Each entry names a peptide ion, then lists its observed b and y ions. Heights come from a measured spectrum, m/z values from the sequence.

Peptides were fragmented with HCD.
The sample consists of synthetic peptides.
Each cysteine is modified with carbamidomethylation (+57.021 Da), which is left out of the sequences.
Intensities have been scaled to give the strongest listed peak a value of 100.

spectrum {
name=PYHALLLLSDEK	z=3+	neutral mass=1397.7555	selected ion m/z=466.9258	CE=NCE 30
mz RelativeIntensity annotation
147.1128 14 y1
235.1133 4 b4^2
261.1234 1 b2
276.1554 41 y2
291.6554 13 b5^2
296.1529 4 y5^2
348.1974 13 b6^2
391.1823 15 y3
398.1823 20 b3
404.7394 3 b7^2
469.2194 49 b4
478.2144 83 y4
569.8270 2 y10^2
582.3035 79 b5
591.2985 100 y5
651.3586 2 y11^2
695.3875 72 b6
704.3825 56 y6
808.4716 21 b7
817.4666 17 y7
930.5506 1 y8
1001.5878 2 y9
}

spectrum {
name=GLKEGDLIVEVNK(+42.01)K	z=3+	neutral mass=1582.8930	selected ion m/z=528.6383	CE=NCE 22
mz RelativeIntensity annotation
147.1128 1 y1
171.1128 1 b2
265.6685 1 y4^2
299.2078 3 b3
317.2183 3 y2
330.1898 6 y5^2
357.1951 6 b7^2
379.7240 76 y6^2
413.7371 20 b8^2
431.2613 22 y3
436.2660 5 y7^2
463.2713 19 b9^2
527.7926 11 b10^2
530.3297 55 y4
577.3268 2 b11^2
600.2988 8 b6
659.3723 100 y5
707.4010 3 y12^2
713.3828 89 b7
758.4407 97 y6
826.4669 89 b8
871.5247 3 y7
925.5353 13 b9
1054.5779 6 b10
}

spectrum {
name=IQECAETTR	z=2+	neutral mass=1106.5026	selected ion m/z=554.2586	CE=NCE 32
mz RelativeIntensity annotation
175.1190 3 y1
242.1499 28 b2
276.1666 3 y2
369.1660 4 y6^2
371.1925 4 b3
377.2143 11 y3
497.7166 4 y8^2
506.2569 12 y4
577.2940 16 y5
737.3246 31 y6
866.3672 100 y7
994.4258 11 y8
}

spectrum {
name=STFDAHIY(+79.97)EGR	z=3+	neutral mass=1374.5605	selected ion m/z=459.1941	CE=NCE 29
mz RelativeIntensity annotation
175.1190 5 y1
189.0870 21 b2
232.1404 12 y2
359.1520 3 y5^2
361.1830 5 y3
427.6815 56 y6^2
463.2000 52 y7^2
520.7135 57 y8^2
594.2477 100 y9^2
604.2126 48 y4
644.7715 13 y10^2
717.2968 58 y5
854.3557 13 y6
925.3928 6 y7
1040.4197 3 y8
}

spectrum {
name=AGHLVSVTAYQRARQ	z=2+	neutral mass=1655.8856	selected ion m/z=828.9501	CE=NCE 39
mz RelativeIntensity annotation
129.0659 1 b2
147.0764 4 y1
266.1248 100 b3
303.1775 3 y2
374.2146 4 y3
379.2088 37 b4
478.2773 10 b5
565.3093 3 b6
639.8493 2 y11^2
755.9155 4 b14^2
764.9208 20 y13^2
765.4254 11 b8
892.4748 3 y7
993.5225 5 y8
1092.5908 3 y9
1179.6229 9 y10
1278.6913 7 y11
1391.7754 2 y12
}

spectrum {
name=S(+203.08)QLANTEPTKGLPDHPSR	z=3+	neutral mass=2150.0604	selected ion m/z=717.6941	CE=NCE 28
mz RelativeIntensity annotation
175.1190 5 y1
354.6748 7 y6^2
359.2037 18 y3
496.2627 100 y4
602.8253 15 y11^2
667.3466 2 y12^2
708.3423 42 y6
717.8704 32 y13^2
774.8919 21 y14^2
810.4105 41 y15^2
821.4265 4 y7
866.9525 55 y16^2
878.4479 17 y8
930.9818 2 y17^2
1006.5428 1 y9
1107.5906 2 y10
1204.6433 35 y11
1333.6859 5 y12
1434.7335 4 y13
1548.7765 2 y14
1619.8136 1 y15
}

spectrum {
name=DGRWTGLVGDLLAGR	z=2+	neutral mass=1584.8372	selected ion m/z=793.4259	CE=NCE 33
mz RelativeIntensity annotation
175.1190 7 y1
232.1404 2 y2
303.1775 3 y3
329.1568 9 b3
416.2616 2 y4
515.2361 1 b4
529.2567 3 b10^2
529.3456 40 y5
585.7988 2 b11^2
644.3726 2 y6
701.3940 9 y7
707.4017 2 y13^2
735.9124 100 y14^2
786.3893 4 b7
800.4625 8 y8
885.4577 3 b8
913.5466 3 y9
942.4792 6 b9
970.5680 11 y10
1057.5061 29 b10
1071.6157 10 y11
1170.5902 5 b11
1257.6949 11 y12
1283.6743 3 b12
1354.7114 2 b13
1411.7328 3 b14
}

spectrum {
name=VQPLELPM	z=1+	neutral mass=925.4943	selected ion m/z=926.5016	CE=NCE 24
mz RelativeIntensity annotation
228.1343 3 b2
247.1111 3 y2
325.1870 1 b3
360.1952 4 y3
438.2711 4 b4
567.3137 18 b5
680.3978 100 b6
699.3746 41 y6
777.4505 2 b7
}

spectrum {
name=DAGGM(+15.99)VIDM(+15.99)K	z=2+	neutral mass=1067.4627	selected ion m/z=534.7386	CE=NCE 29
mz RelativeIntensity annotation
147.1128 67 y1
187.0713 91 b2
244.0928 16 b3
294.1482 82 y2
301.1143 13 b4
384.6852 28 y6^2
409.1751 75 y3
441.7066 31 y8^2
448.1497 10 b5
477.2252 27 y9^2
522.2592 84 y4
547.2181 25 b6
621.3276 66 y5
768.3630 10 y6
825.3845 39 y7
882.4059 100 y8
}

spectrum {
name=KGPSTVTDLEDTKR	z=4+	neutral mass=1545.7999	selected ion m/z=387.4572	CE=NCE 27
mz RelativeIntensity annotation
175.1190 23 y1
186.1237 3 b2
202.6344 27 y3^2
260.1479 2 y4^2
283.1765 2 b3
303.2139 6 y2
324.6692 9 y5^2
326.5015 5 y8^3
370.2085 10 b4
381.2112 58 y6^2
404.2616 17 y3
438.7247 55 y7^2
471.2562 58 b5
489.2485 100 y8^2
514.7666 4 b10^2
519.2885 40 y4
538.7828 10 y9^2
570.3246 14 b6
648.3311 66 y5
761.4152 32 y6
876.4421 16 y7
977.4898 2 y8
}